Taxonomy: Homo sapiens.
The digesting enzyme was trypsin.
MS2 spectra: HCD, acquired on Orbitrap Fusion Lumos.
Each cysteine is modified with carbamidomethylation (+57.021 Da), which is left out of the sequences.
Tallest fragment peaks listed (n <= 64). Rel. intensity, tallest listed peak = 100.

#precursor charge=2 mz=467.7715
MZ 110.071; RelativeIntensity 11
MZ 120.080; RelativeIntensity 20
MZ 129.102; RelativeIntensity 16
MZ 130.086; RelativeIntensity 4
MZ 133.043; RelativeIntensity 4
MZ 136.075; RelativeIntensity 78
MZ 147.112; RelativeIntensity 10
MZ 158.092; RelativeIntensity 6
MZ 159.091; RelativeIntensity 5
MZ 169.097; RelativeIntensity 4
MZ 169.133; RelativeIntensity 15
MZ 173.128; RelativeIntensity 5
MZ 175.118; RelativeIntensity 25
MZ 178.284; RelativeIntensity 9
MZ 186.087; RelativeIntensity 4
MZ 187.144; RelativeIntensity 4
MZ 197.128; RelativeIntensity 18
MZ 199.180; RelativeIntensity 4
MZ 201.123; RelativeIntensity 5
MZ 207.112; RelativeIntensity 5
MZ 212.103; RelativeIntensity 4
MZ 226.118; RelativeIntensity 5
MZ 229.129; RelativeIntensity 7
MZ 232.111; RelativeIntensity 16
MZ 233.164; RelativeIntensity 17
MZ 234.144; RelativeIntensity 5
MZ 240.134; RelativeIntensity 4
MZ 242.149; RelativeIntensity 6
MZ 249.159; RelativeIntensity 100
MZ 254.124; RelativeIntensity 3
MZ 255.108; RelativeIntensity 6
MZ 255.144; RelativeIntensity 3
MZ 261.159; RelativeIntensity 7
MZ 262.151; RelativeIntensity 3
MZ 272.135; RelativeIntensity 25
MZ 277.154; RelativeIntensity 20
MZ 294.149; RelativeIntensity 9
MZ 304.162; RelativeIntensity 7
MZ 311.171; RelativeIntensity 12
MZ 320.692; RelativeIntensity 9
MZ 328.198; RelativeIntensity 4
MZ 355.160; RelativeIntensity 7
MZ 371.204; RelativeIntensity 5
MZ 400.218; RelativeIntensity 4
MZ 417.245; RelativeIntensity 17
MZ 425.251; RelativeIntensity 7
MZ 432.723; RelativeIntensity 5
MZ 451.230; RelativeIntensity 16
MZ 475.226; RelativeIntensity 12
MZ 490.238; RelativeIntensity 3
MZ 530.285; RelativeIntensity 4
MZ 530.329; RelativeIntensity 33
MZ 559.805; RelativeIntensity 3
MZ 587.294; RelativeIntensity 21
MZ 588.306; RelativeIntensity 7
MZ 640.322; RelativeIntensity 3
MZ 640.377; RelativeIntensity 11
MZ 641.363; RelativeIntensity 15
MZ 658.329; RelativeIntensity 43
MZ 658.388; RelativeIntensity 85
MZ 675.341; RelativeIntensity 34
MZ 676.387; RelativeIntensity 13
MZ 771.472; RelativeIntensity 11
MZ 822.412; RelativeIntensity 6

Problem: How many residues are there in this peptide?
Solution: Its length is 7 residues.

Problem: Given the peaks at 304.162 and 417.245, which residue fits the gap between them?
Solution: The gap is 113.083, which matches leucine or isoleucine (L/I), residue mass 113.084.

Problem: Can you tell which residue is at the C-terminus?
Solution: Arginine, written R.

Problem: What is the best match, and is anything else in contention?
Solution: YLQLLER, probable, 90% / YIQILER, unlikely, 10%

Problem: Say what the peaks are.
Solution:
175.118 → y1
304.162 → y2
417.245 → y3
530.329 → y4
658.388 → y5
771.472 → y6
277.154 → b2
158.092 → y1-NH3
400.218 → y3-NH3
640.377 → y5-H2O
641.363 → y5-NH3
320.692 → y5-H2O++
249.159 → a2
242.149 → internal LQ
136.075 → Y immonium